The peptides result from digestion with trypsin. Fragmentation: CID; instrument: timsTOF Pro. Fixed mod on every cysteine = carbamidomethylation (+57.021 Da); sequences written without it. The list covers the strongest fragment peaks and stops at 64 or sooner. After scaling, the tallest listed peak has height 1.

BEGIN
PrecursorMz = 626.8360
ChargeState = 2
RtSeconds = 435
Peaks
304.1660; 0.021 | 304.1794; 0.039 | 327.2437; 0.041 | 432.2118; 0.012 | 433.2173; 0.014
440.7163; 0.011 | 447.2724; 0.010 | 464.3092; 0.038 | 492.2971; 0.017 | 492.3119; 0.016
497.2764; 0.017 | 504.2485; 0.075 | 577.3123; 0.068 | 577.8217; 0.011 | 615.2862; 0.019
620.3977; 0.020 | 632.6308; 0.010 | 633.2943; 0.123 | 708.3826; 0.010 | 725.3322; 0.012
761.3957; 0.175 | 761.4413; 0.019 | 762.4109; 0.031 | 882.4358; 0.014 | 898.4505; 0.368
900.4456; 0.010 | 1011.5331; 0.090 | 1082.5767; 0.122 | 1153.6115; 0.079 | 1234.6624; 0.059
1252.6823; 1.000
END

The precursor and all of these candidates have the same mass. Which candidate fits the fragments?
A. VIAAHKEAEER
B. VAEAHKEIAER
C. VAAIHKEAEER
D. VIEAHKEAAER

Option C. Matched b and y ion counts: 8 for A, 4 for B, 10 for C and 3 for D.

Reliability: almost certain, 99%
Ions assigned: {"y2": 304.1660, "b5": 492.2971, "y4": 504.2485, "y10 2+": 577.3123, "y5-H2O": 615.2862, "b6": 620.3977, "y5": 633.2943, "y6": 761.3957, "y7": 898.4505, "y8": 1011.5331, "y9": 1082.5767, "y10": 1153.6115, "prec": 1252.6823}